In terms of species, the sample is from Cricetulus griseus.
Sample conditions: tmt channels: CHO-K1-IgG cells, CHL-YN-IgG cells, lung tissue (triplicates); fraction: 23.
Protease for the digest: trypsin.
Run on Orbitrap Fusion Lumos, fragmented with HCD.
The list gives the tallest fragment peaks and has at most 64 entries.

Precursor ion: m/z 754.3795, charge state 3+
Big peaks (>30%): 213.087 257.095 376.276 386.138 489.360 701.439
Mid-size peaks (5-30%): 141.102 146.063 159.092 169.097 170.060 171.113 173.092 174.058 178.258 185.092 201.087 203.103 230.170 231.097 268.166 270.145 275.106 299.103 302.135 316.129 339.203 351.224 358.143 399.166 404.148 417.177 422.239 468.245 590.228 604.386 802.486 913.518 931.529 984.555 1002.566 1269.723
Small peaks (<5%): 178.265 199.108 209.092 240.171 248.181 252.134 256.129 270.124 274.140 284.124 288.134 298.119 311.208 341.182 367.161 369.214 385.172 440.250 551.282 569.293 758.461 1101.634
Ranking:
1. (ac)-MTEWETATPAVAETPDIK(tmt), almost certain
Mass error: +1.4 ppm | Explained intensity: 91% | Protein match: Small ribosomal subunit protein uS7 (Rps5, A0A061HTF9) | Protein positions: 1-18 | Species: Cricetulus griseus | Precursor neutral mass: 2260.117 Da | Order not fixed by the main ion series: E5-T8, P9-A10
Annotated peaks: 141.102 is PA-CO internal, 146.063 is a1+, 159.092 is imm(W), 169.097 is PA internal, 171.113 is AV internal, 173.092 is TA internal, 174.058 is b1+, 185.092 is PD-CO internal, 199.108 is TP internal, 201.087 is AE internal, 203.103 is TE-CO internal, 213.087 is PD internal, 230.170 is intact tag, 231.097 is TE internal, 252.134 is ATP-H2O internal, 256.129 is TAT-H2O internal, 257.095 is b2-H2O+, 268.166 is PAV internal, 270.145 is ATP internal, 274.140 is TAT internal, 275.106 is b2+, 284.124 is ETA-H2O internal, 288.134 is EW-CO internal, 298.119 is EW-H2O internal, 302.135 is ETA internal, 316.129 is EW internal, 339.203 is PAVA internal, 341.182 is ATPA internal, 351.224 is y4++, 369.214 is TPAV internal, 376.276 is y1+, 386.138 is b3-H2O+, 399.166 is TEW-H2O internal, 404.148 is b3+, 417.177 is TEW internal, 468.245 is PAVAE internal, 489.360 is y2+, 569.293 is PAVAET internal, 590.228 is b4+, 604.386 is y3+, 701.439 is y4+, 802.486 is y5+, 913.518 is y6-H2O+, 931.529 is y6+, 984.555 is y7-H2O+, 1002.566 is y7+, 1101.634 is y8+, 1269.723 is y10+